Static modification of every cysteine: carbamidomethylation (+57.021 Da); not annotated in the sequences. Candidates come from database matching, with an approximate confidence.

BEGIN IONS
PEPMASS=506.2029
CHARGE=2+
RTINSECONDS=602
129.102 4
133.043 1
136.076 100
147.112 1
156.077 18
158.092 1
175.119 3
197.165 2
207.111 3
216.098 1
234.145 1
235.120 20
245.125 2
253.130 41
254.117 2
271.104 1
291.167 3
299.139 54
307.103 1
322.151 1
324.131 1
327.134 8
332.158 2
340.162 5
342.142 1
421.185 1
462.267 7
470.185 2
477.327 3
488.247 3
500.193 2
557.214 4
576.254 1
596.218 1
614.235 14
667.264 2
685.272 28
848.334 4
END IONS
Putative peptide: YYAGGCSPH
How sure: high, 99%
Modifications: only the fixed ones
Formula: C44H58N12O14S
Monoisotopic mass: 1010.3916 Da
Share of listed intensity explained: 86%
Bonds covered: 8 of 8
Species: Homo sapiens
Cleavage: one end was not made by the enzyme
Order not shown by the fragments: none
Explained peaks: 156.077 y1 +H, 253.130 y2 +P, 340.162 y3 +S, 500.193 y4 +C, 557.214 y5 +G, 614.235 y6 +G, 685.272 y7 +A, 848.334 y8 +Y, 327.134 b2 +YY, 235.120 y2-18, 322.151 y3-18, 667.264 y7-18, 299.139 a2, 133.043 imm. C(cam), 136.076 imm. Y

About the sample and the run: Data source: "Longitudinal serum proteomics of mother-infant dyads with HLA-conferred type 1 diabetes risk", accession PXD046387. The sample derives from Homo sapiens. Sample conditions: material: serum; clinical group: HLA-conferred type 1 diabetes risk. Enzyme used for proteolysis: trypsin. The spectra come from Q Exactive HF, and fragmentation was by HCD.